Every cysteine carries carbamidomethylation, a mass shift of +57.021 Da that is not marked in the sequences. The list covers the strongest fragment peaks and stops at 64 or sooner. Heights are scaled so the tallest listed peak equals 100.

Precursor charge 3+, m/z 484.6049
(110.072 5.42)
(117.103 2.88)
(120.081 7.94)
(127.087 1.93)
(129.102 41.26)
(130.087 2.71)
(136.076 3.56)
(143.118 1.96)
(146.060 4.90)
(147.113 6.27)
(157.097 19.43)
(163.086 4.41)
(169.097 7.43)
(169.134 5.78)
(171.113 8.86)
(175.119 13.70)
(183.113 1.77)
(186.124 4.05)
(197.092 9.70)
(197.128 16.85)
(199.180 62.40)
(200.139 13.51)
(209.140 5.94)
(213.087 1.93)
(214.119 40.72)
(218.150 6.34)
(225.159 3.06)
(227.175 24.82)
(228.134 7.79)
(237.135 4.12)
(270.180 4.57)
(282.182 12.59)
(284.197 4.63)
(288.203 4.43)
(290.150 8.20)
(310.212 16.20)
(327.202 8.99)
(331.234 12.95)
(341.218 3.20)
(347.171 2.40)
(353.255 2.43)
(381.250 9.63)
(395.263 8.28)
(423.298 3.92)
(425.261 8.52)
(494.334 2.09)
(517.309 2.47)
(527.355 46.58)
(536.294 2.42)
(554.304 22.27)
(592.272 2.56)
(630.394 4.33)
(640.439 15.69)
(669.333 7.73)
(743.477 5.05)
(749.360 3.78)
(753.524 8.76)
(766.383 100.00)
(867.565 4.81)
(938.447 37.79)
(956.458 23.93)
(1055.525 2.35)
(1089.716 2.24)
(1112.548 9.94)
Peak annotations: y1 = 175.119, y2 = 288.203, y3 = 425.261, y4 = 554.304, y5 = 669.333, y6 = 766.383, y7 = 956.458, y8 = 1055.525, y9 = 1112.548, b2 = 227.175, y4-18 = 536.294, y6-17 = 749.360, y7-18 = 938.447, a2 = 199.180, GV-28 internal = 129.102, LG-28 internal = 143.118, GV internal = 157.097, LG internal = 171.113, PD internal = 213.087, LGV internal = 270.180, LLG internal = 284.197, VW(+3.99) internal = 290.150, GVW(+3.99) internal = 347.171, PDEHI internal = 592.272, imm(H) = 110.072
Candidate sequences:
#1 ILLGVW(+3.99)PDEHIR | 90%
PTMs: oxidation to kynurenine on W6; Calculated monoisotopic mass: 1450.7932 Da; Explained intensity: 56%; Measured neutral mass: 1450.793 Da

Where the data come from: Species in the dataset: Spodoptera frugiperda and Trichoplusia ni. Recorded for this sample: strain: Sf21; material: cells; extract: tryptic peptides, high pH reversed-phase prefractionated; method: MaxQuant Andromeda peak list, HCD FTMS. The peptides result from digestion with trypsin. Peaks come from MaxQuant's processed lists, in which most multiply charged fragments are given as 1+.